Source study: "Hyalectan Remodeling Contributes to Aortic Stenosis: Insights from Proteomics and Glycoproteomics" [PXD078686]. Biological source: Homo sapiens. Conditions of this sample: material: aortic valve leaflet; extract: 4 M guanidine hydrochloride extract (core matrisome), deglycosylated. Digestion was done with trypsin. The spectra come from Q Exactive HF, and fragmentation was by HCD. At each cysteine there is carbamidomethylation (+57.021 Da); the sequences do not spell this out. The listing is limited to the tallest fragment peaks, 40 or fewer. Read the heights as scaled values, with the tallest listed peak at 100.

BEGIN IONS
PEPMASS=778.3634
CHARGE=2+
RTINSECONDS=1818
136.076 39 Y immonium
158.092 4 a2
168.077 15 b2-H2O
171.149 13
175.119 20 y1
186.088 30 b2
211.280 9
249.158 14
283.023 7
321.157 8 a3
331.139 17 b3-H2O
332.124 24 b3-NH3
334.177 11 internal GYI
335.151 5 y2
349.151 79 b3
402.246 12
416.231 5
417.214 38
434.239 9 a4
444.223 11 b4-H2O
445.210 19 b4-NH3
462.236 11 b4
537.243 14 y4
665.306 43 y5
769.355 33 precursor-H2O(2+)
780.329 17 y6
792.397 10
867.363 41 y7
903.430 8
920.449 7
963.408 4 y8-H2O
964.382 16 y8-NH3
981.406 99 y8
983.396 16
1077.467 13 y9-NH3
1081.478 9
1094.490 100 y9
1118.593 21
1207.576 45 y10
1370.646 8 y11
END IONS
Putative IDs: {"QGYILNSDQTTCR": "99%"}
Modifications: only the fixed ones
Chemical formula: C63H102N20O24S
Mass error: +1.7 ppm
Share of listed intensity explained: 81%
Protein match: Matrilin-2 (MATN2, O00339)
Protein positions: 266-278
Precursor neutral mass: 1554.712 Da
Order taken from the database: Q1-G2